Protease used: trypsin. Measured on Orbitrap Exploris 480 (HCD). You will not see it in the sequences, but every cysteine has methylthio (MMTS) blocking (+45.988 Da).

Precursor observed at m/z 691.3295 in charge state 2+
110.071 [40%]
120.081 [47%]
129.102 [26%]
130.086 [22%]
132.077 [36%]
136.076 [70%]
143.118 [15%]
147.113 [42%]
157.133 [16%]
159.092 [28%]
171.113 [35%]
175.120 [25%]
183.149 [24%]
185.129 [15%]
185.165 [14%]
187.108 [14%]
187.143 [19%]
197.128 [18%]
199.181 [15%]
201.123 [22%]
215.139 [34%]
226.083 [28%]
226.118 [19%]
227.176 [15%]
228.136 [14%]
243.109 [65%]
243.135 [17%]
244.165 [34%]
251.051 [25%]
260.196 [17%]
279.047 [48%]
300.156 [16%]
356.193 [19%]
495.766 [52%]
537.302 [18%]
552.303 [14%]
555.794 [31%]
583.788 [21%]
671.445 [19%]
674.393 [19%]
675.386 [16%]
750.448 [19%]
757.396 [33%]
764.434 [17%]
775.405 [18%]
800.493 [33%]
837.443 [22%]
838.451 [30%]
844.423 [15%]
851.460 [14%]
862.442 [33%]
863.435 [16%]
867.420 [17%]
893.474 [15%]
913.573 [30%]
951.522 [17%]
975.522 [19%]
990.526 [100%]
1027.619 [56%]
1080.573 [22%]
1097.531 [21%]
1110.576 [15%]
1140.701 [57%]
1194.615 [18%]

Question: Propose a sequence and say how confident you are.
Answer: ECLPENLGGYIK - 99%

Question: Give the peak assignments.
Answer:
129.102  y1-H2O
130.086  y1-NH3
136.076  immonium Y
147.113  y1
228.136  internal-LGG
251.051  a2
260.196  y2
279.047  b2
495.766  y9^2+
537.302  y5
552.303  y10^2+
764.434  y7
893.474  y8
990.526  y9

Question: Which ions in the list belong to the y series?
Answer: y1, y2, y5, y7, y8, y9 and y10.

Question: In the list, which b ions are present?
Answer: b2.

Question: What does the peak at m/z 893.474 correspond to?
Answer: The signal at m/z 893.474 corresponds to y8, namely the last 8 residues (ENLGGYIK), charge 1+.